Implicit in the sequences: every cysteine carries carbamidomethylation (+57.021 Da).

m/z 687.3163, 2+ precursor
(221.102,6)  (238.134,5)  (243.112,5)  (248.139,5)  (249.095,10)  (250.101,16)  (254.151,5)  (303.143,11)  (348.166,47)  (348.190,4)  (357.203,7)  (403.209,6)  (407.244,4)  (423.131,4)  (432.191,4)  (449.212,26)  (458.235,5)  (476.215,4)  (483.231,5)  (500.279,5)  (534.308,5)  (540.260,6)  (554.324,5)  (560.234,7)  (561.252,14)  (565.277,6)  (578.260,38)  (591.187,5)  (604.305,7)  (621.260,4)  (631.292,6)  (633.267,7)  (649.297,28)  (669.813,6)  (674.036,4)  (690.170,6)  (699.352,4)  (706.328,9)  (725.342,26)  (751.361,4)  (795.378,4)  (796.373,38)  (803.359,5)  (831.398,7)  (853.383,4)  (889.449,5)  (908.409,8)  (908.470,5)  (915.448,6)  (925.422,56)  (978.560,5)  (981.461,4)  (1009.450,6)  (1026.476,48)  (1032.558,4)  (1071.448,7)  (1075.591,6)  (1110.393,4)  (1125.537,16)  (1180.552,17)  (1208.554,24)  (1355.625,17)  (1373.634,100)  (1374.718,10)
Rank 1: (pyro)-QHVTEAFQFHF
Reliability: 99%
Mods: cyclisation to pyroglutamate on the N-terminus | Chemical formula: C66H84N16O17 | Calculated mass: 1372.6200 Da | Precursor error: -1.4 ppm | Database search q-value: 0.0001 | Protein match: D-3-phosphoglycerate dehydrogenase (PHGDH, O43175) | Location: 523-533 | Species: Homo sapiens | Precursor neutral mass: 1372.618 Da | Order taken from the database: Q1-H2, Q8-F9
Matched peaks: p at 1373.634; y7 at 925.422; y8 at 1026.476; b3 at 348.166; b5 at 578.260; b7 at 796.373; b6 at 649.297; y5 at 725.342; b4 at 449.212; b10 at 1208.554; a10 at 1180.552; y9 at 1125.537; y4-NH3 at 561.252; y2 at 303.143; b2 at 249.095; y7-NH3 at 908.409; b6-H2O at 631.292; y8-NH3 at 1009.450; a2 at 221.102; b4-NH3 at 432.191; internal EAFQ at 476.215

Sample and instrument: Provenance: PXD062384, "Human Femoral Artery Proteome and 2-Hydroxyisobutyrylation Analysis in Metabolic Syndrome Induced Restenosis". This sample is of Homo sapiens origin. The protease used was trypsin. Data were collected on timsTOF Pro. Fragment m/z values are singly charged equivalents where a charge could be assigned, and as recorded otherwise.